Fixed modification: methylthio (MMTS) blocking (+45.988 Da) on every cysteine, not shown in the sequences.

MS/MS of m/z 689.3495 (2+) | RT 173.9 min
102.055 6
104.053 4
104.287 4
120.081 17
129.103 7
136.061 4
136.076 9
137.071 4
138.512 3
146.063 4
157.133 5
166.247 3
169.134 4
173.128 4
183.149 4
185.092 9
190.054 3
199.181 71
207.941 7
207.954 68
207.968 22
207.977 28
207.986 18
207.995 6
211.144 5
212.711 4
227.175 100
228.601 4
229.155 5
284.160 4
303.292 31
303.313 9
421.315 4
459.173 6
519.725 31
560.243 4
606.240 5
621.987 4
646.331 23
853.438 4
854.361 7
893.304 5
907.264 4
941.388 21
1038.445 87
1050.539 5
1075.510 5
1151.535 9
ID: LLLPSTFFCYK
How sure: firm
Modified residues: only the fixed ones
Precursor mass error: -2.0 ppm
Backbone bonds with an ion: 6 of 10
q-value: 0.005
Protein match: E3 SUMO-protein ligase RanBP2 (Ranbp2, Q9ERU9)
Position in protein: 2488-2498
Residues whose order the peaks leave open: T6-F7, C9-K11
Identified fragments:
102.055 6 ?
104.053 4 ?
104.287 4 ?
120.081 17 immonium F
129.103 7 y1-H2O
136.061 4 ?
136.076 9 immonium Y
137.071 4 ?
138.512 3 ?
146.063 4 ?
157.133 5 ?
166.247 3 ?
169.134 4 ?
173.128 4 ?
183.149 4 internal-LP-CO
185.092 9 internal-PS
190.054 3 ?
199.181 71 a2
207.941 7 ?
207.954 68 ?
207.968 22 ?
207.977 28 ?
207.986 18 ?
207.995 6 ?
211.144 5 internal-LP
212.711 4 ?
227.175 100 b2
228.601 4 ?
229.155 5 ?
284.160 4 ?
303.292 31 ?
303.313 9 ?
421.315 4 ?
459.173 6 y3
519.725 31 y8++
560.243 4 ?
606.240 5 y4
621.987 4 ?
646.331 23 ?
853.438 4 ?
854.361 7 y6
893.304 5 ?
907.264 4 ?
941.388 21 y7
1038.445 87 y8
1050.539 5 ?
1075.510 5 ?
1151.535 9 y9

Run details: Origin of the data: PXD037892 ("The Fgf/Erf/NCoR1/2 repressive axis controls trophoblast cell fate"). Species: Mus musculus. Conditions of this sample: strain: TSGFP trophoblast stem cell line; material: trophoblast stem cells; genotype: Tbl1x-3xFlag overexpression; treatment: PD0325901; dose: 3 µM; extract: anti-FLAG co-immunoprecipitation of nuclear extract, on-bead digest; method: Q Exactive HF. Digestion enzyme: trypsin. Dissociation method: HCD.